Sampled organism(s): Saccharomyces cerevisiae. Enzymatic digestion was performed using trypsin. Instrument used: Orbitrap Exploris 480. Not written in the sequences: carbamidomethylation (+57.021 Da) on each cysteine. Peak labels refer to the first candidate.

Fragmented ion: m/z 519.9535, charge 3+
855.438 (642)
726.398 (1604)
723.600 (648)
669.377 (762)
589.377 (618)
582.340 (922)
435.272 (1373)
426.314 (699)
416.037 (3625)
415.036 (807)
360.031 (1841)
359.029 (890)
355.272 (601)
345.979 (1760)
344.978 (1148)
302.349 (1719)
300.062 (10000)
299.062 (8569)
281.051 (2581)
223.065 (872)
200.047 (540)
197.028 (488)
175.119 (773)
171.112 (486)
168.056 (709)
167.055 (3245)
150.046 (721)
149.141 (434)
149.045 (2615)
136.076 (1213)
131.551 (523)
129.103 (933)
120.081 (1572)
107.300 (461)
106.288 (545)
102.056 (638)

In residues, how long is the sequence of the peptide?
Residue count: 13.

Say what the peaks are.
175.119 y1, 435.272 y3, 582.340 y4, 669.377 y5, 726.398 y6, 855.438 y7, 355.272 b3, 426.314 b4, 589.377 b5, 102.056 Imm-E, 120.081 Imm-F, 136.076 Imm-Y

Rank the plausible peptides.
KLIAYNEGSFFIR - 0.99

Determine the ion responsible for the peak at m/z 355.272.
The peak at m/z 355.272 is assigned to b3, which represents the first 3 residues (KLI), charge 1+.